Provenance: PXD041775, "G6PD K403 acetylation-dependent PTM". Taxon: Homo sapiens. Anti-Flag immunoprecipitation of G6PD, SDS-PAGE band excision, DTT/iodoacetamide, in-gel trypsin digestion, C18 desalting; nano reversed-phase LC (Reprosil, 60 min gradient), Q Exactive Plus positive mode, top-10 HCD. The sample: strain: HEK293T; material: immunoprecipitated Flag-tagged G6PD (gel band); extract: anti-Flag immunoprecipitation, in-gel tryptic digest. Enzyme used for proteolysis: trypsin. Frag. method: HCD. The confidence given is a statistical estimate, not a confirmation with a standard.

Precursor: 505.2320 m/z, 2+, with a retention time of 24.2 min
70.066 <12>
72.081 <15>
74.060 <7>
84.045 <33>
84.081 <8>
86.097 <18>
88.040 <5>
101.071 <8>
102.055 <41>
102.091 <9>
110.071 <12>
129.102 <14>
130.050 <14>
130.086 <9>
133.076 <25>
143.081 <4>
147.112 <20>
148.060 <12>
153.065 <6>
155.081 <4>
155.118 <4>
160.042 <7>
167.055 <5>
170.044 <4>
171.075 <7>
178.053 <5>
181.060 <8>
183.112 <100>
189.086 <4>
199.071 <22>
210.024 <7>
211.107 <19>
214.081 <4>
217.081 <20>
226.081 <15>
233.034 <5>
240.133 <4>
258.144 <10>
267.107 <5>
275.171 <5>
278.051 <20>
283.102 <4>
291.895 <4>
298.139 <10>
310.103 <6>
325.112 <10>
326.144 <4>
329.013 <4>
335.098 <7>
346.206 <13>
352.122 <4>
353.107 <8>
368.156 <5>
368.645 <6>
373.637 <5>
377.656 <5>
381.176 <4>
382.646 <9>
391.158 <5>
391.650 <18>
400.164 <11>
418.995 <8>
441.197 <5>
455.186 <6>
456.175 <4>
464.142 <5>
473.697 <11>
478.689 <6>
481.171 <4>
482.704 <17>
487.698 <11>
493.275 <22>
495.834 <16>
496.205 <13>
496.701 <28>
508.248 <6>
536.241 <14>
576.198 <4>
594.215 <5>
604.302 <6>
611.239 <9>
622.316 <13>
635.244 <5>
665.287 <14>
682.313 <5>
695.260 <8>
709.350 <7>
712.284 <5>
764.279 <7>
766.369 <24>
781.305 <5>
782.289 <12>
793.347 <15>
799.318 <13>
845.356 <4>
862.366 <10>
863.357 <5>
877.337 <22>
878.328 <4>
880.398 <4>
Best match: ENGSEFAQK [99%]
Theoretical neutral mass: 1008.4512 Da
Precursor mass error: -1.8 ppm
Cleavages seen: 7 of 8
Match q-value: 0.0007
Protein: Extracellular glycoprotein lacritin (LACRT, Q9GZZ8)
Taxon: Homo sapiens
Specificity: one end was not made by the enzyme
Peak identities: Imm-E-H2O (84.045), Imm-K-NH3 (84.081), Imm-Q (101.071), a1+ (102.055), y1-H2O+ (129.102), y1-NH3+ (130.086), y1+ (147.112), b2-H2O+ (226.081), y2-NH3+ (258.144), y2+ (275.171), b3-H2O+ (283.102), y3+ (346.206), y4+ (493.275), y5-H2O+ (604.302), y5+ (622.316), y6+ (709.350), y7+ (766.369), b8+ (863.357)